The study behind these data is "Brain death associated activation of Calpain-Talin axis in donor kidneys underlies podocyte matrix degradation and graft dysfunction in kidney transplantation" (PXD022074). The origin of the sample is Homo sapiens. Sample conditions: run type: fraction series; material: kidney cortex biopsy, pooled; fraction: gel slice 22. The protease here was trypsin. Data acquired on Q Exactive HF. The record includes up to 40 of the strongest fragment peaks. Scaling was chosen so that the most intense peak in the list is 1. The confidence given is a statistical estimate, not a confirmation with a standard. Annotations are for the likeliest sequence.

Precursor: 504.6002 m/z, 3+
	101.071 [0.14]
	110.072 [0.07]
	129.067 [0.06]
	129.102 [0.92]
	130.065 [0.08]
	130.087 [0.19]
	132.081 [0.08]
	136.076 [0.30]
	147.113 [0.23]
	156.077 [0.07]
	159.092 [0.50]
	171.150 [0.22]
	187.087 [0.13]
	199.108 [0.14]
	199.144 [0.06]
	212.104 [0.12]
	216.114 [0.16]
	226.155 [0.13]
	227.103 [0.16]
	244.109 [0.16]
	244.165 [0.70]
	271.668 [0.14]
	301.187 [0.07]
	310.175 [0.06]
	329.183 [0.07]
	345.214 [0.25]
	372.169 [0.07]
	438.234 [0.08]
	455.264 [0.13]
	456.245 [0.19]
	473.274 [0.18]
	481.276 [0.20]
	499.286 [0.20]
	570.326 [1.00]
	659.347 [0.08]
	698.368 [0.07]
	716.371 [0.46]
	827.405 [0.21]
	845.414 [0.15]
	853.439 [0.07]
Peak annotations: 147.113 -> y1 +K, 244.165 -> y2 +P, 345.214 -> y3 +T, 473.274 -> y4 +Q, 659.347 -> y5 +W, 716.371 -> y6 +G, 845.414 -> y7 +E, 129.067 -> b2 +AG, 499.286 -> b5 +LKE, 570.326 -> b6 +A, 853.439 -> b9 +PEG, 129.102 -> y1-H2O, 130.087 -> y1-NH3, 226.155 -> y2-H2O, 455.264 -> y4-H2O, 456.245 -> y4-NH3, 698.368 -> y6-H2O, 827.405 -> y7-H2O, 481.276 -> b5-H2O, 101.071 -> a2, 199.108 -> internal-TP, 216.114 -> internal-GW-CO, 227.103 -> internal-PE, 244.109 -> internal-GW, 329.183 -> internal-KEA, 159.092 -> imm(W)
Candidate: AGLKEAPEGWQTPK (almost certain, 99%)
Mods: none
Formula: C68H106N18O21
Monoisotopic mass: 1510.7780 Da
Precursor mass error: +0.5 ppm
Taxon: Homo sapiens
Order not fixed by the main ion series: A1-G2, L3-E5